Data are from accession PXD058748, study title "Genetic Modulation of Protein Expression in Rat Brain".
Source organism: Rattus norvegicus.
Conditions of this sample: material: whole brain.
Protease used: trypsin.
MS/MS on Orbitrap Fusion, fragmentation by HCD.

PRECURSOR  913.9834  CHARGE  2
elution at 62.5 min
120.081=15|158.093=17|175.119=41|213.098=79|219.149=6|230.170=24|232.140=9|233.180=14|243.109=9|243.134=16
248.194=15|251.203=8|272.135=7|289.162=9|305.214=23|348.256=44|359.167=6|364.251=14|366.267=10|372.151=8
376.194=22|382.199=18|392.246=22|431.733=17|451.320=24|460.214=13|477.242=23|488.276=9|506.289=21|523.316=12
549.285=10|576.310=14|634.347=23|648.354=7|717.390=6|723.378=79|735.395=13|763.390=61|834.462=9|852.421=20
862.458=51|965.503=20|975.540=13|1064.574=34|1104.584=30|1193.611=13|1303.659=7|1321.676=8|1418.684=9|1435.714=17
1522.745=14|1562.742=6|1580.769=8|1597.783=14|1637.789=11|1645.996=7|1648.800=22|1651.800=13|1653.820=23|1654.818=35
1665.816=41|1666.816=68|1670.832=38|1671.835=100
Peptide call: [TMTpro]-SNQEVLEFVTSGGR, probability 0.99
PTMs: a TMTpro tag on the N-terminus
Molecular formula: C72[13C]7H128N20[15N]2O27
Calculated monoisotopic mass: 1825.9495 Da
Precursor mass error: +1.5 ppm
Intensity explained: 50%
Bonds covered: 13 of 13
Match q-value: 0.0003
Protein: Tyrosine-protein kinase receptor (Alk, F1LRZ0)
Position in protein: 1338-1351
Precursor neutral mass: 1825.952 Da
Order taken from the database: none
Identified fragments: {"Imm-F": 120.081, "y1-NH3": 158.093, "y1": 175.119, "y2": 232.140, "internal NQ": 243.109, "internal LE": 243.134, "y3-NH3": 272.135, "y3": 289.162, "cleaved tag": 305.214, "y4-NH3": 359.167, "a1": 364.251, "internal NQE": 372.151, "y4": 376.194, "b1": 392.246, "y5-NH3": 460.214, "y5": 477.242, "b2-H2O": 488.276, "b2": 506.289, "y6": 576.310, "b3": 634.347, "y7": 723.378, "a4": 735.395, "b4": 763.390, "a5": 834.462, "y8": 852.421, "b5": 862.458, "y9": 965.503, "b6": 975.540, "y10": 1064.574, "b7": 1104.584, "y11": 1193.611, "y12-H2O": 1303.659, "y12": 1321.676, "y13-NH3": 1418.684, "y13": 1435.714}